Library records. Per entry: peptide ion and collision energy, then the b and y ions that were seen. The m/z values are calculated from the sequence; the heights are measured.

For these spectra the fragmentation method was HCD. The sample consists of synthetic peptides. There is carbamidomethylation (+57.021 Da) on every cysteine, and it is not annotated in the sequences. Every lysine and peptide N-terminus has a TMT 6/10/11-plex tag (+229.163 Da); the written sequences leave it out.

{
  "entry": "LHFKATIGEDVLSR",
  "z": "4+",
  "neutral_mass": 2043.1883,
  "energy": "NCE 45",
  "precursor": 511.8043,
  "ms2": {"175.1190": [45, "y1"], "240.6602": [32, "b2(2+)"], "262.1510": [27, "y2"], "314.1944": [11, "b3(2+)"], "328.8847": [60, "b4(3+)"], "343.2543": [68, "b1"], "352.5637": [18, "b5(3+)"], "375.2350": [38, "y3"], "474.3035": [49, "y4"], "480.3132": [100, "b2"], "492.8234": [25, "b4(2+)"], "528.3419": [21, "b5(2+)"], "578.8658": [16, "b6(2+)"], "589.3304": [33, "y5"], "627.3816": [6, "b3"], "635.4078": [2, "b7(2+)"], "663.9185": [3, "b8(2+)"], "718.3730": [8, "y6"], "728.4398": [2, "b9(2+)"], "775.3945": [37, "y7"], "785.9533": [4, "b10(2+)"], "888.4785": [7, "y8"], "989.5262": [2, "y9"]}
}

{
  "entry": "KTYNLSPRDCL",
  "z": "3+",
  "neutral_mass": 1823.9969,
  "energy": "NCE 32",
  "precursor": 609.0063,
  "ms2": {"132.1019": [7, "y1"], "292.1326": [10, "y2"], "294.2177": [23, "b1(2+)"], "344.7415": [25, "b2(2+)"], "407.1595": [2, "y3"], "426.2732": [36, "b3(2+)"], "483.2946": [57, "b4(2+)"], "539.8367": [41, "b5(2+)"], "583.3527": [100, "b6(2+)"], "660.3134": [20, "y5"], "747.3454": [23, "y6"], "860.4294": [16, "y7"], "974.4724": [18, "y8"], "1137.5358": [7, "y9"], "1238.5834": [8, "y10"]}
}

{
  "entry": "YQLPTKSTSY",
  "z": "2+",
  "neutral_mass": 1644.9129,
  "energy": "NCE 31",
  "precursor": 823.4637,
  "ms2": {"393.2336": [27, "b1"], "521.2921": [48, "b2"], "595.3709": [15, "b6(2+)"], "634.3762": [51, "b3"], "638.8869": [12, "b7(2+)"], "689.4108": [22, "b8(2+)"], "732.9268": [18, "b9(2+)"], "814.4508": [31, "y5"], "832.4766": [5, "b5"], "915.4985": [5, "y6"], "1012.5513": [100, "y7"], "1125.6353": [24, "y8"], "1253.6938": [28, "y9"]}
}